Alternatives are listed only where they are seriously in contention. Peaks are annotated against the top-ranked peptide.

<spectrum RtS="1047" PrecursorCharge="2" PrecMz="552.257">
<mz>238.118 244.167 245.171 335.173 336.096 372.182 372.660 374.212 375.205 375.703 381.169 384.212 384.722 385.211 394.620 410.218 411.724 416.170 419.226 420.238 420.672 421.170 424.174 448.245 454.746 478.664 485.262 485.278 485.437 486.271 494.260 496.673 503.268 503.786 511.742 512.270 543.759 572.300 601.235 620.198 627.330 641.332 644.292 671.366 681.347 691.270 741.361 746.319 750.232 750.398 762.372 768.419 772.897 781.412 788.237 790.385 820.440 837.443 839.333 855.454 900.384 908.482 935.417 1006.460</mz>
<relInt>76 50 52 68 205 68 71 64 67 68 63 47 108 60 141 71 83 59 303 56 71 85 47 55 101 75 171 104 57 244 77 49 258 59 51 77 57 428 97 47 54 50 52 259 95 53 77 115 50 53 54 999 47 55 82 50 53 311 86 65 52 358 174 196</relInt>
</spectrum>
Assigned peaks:
- b3-H3PO4, 238.12
- y2, 244.17
- b4-H3PO4, 335.17
- b3, 336.10
- y8^2+, 384.72
- y9-H3PO4^2+, 419.23
- y10-H3PO4^2+, 454.75
- y5, 485.28
- p-H3PO4^2+, 503.27
- y6, 572.30
- b6-H2O, 601.24
- y7, 671.37
- b9-H3PO4, 762.37
- y8, 768.42
- y9-H3PO4, 837.44
- y10-H3PO4, 908.48
- y9, 935.42
- y10, 1006.46
Match: PAS(ph)PVSPSGPK
P(correct): 99%
Not ruled out: none
Mods: phosphorylation on S3 | Formula: C45H75N12O18P | Calculated monoisotopic mass: 1102.5060 Da | Bond coverage: 7 of 10 | Taxon: Homo sapiens | Precursor neutral mass: 1102.499 Da | Order taken from the database: P7-G9, P10-K11

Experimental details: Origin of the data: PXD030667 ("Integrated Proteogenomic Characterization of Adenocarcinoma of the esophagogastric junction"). Species: Homo sapiens. The protein sample was treated with trypsin for digestion. Spectrometer: autoflex.